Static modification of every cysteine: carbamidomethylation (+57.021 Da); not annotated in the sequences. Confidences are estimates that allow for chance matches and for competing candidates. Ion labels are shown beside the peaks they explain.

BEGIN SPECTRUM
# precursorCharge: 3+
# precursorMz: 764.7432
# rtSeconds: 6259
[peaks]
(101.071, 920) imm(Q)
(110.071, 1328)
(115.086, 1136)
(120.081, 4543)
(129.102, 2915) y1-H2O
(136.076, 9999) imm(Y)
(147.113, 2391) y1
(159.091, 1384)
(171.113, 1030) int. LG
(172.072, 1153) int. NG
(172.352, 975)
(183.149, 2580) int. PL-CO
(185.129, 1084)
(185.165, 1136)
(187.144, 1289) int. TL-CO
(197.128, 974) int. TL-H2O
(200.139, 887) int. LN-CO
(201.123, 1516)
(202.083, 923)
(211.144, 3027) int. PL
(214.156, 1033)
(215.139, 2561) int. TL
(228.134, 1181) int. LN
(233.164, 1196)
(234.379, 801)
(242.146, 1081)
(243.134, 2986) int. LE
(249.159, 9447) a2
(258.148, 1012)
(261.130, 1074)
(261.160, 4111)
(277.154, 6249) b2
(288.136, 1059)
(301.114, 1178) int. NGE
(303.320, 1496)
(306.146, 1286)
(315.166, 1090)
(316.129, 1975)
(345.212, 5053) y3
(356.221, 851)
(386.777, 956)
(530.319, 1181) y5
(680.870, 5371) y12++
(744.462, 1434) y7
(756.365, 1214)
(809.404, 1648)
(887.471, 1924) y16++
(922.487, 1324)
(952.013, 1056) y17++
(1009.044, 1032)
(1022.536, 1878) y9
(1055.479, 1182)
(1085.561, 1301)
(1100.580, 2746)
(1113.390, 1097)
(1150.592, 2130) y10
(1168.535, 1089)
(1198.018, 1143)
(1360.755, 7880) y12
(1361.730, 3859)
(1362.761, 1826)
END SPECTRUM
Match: LYLELNGEPLQDYTLGKPTK
Reliability: almost certain
Mods: none; Monoisotopic mass: 2291.2049 Da; Mass error: +1.2 ppm; Bond coverage: 10 of 19; Residues whose order the peaks leave open: L1-Y2, L5-E8, P9-L10, D12-Y13, T14-L15, G16-K17, P18-T19

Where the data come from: Proteins were cut into peptides with trypsin. Fragmentation type: HCD.